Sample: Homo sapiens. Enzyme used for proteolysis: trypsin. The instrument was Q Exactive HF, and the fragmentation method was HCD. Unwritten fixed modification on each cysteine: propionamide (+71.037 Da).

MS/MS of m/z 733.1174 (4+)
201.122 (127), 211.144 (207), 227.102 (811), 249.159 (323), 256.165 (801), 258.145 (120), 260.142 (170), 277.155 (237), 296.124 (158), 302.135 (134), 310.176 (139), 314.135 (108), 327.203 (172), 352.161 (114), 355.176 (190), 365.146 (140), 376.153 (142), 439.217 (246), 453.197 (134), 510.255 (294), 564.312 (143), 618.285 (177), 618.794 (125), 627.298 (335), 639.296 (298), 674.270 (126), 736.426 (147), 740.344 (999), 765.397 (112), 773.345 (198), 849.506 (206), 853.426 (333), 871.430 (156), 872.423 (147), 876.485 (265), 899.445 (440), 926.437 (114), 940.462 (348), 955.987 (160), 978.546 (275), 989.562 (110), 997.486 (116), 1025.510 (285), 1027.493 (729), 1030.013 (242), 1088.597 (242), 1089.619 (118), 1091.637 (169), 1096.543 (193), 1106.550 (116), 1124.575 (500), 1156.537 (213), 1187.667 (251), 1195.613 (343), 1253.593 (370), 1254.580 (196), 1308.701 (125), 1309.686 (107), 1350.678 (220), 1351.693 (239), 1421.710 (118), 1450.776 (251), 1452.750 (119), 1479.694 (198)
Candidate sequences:
1. AALAGGTTMIIDHVVPEPESSLTEAYEK 90%
PTMs: none
Elemental formula: C128H205N31O45S
Theoretical neutral mass: 2928.4427 Da
Error: -0.7 ppm
Share of listed intensity explained: 51%
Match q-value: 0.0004
From protein: Dihydropyrimidinase-related protein 3 (DPYSL3, Q14195)
Organism: Homo sapiens
Neutral mass: 2928.440 Da
Ions assigned:
ion	m/z
y3	439.22
y4	510.26
y5	639.30
y6	740.34
y7	853.43
y8	940.46
y9	1027.49
y10	1156.54
y11	1253.59
y11++	627.30
y13	1479.69
b3	256.17
b4	327.20
b14	1351.69
b15	1450.78
y2-H2O	258.15
y11-H2O++	618.29
b21-H2O++	1030.01
int. SL	201.12
int. PE	227.10
int. PES-H2O	296.12
int. TEA	302.14
int. PES	314.14
int. DHV	352.16
int. PEPE	453.20